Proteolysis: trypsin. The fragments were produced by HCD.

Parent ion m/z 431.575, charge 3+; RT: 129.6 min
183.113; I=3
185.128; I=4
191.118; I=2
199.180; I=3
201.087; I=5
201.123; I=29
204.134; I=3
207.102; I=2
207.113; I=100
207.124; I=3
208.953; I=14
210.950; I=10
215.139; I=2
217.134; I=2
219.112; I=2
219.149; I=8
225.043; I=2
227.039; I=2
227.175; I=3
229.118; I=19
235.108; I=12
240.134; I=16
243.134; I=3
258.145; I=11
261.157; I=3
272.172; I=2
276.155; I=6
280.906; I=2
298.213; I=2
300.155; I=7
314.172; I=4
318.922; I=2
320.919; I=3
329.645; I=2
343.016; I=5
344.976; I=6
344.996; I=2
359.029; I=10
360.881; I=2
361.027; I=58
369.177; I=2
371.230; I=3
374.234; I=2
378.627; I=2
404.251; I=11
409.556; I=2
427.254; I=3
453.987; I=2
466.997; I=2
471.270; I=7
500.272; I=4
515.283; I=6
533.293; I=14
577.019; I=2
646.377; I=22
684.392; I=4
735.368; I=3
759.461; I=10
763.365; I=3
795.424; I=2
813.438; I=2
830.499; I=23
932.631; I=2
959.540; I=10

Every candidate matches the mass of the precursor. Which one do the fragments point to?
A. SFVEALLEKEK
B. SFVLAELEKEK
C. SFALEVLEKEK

(A)
Matches among the b and y ions: 8 for A, 6 for B and 5 for C.

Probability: 99%
Assigned peaks:
  276.155 y2
  404.251 y3
  533.293 y4
  646.377 y5
  759.461 y6
  830.499 y7
  959.540 y8
  235.108 b2
  258.145 y2-H2O
  515.283 y4-H2O
  371.230 y6-H2O++
  471.270 y8-H2O++
  207.113 a2
  185.128 int AL
  199.180 int LL-CO
  201.087 int EA
  201.123 int VE-CO
  215.139 int LE-CO
  227.175 int LL
  229.118 int VE
  243.134 int LE
  298.213 int ALL
  300.155 int VEA
  314.172 int EAL
  427.254 int EALL
  500.272 int LEKE